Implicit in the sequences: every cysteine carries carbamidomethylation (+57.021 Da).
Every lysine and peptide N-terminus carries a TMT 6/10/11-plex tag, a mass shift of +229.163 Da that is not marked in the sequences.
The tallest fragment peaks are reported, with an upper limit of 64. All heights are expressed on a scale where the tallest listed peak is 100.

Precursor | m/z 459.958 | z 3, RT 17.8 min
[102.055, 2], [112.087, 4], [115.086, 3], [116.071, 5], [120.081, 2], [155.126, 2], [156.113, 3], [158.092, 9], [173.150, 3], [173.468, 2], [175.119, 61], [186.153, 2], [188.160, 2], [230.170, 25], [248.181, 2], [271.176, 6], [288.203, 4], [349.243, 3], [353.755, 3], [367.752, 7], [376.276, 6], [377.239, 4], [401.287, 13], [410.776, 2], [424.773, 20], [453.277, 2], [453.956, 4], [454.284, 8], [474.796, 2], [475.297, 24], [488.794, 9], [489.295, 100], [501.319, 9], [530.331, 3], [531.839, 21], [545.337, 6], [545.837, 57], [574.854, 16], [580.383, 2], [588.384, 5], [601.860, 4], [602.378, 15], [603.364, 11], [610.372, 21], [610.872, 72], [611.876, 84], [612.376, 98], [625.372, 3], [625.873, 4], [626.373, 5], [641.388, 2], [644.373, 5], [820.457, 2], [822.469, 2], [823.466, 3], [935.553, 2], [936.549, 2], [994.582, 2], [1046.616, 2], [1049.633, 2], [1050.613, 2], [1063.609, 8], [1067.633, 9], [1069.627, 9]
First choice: FKNELIR (75%); else FKNEIIR (25%)
I/L variants: identical fragment masses.
Neutral mass: 1376.852 Da
Ion assignments, taking the likeliest candidate:
102.06 → imm(E)
112.09 → imm(R-NH3)
120.08 → imm(F)
158.09 → y1-NH3
175.12 → y1
230.17 → cleaved tag
271.18 → y2-NH3
288.20 → y2
349.24 → a1
367.75 → b2²⁺
377.24 → b1
401.29 → y3
424.77 → b3²⁺
453.96 → precursor-H2O³⁺
454.28 → precursor-NH3³⁺
489.30 → b4²⁺
501.32 → y6²⁺
530.33 → y4
545.84 → b5²⁺
602.38 → b6²⁺
644.37 → y5

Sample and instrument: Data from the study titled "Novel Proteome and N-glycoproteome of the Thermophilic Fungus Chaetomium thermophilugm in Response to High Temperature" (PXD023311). Sample: Thermochaetoides thermophila. Sample details: strain: CGMCC 3.17990; material: mycelium; medium: CCM medium; time: 3 days growth; temperature: 30, 50 and 55 °C mixed in one TMT set; fraction: 6. The digesting enzyme was trypsin. Acquisition: HCD on Q Exactive Plus.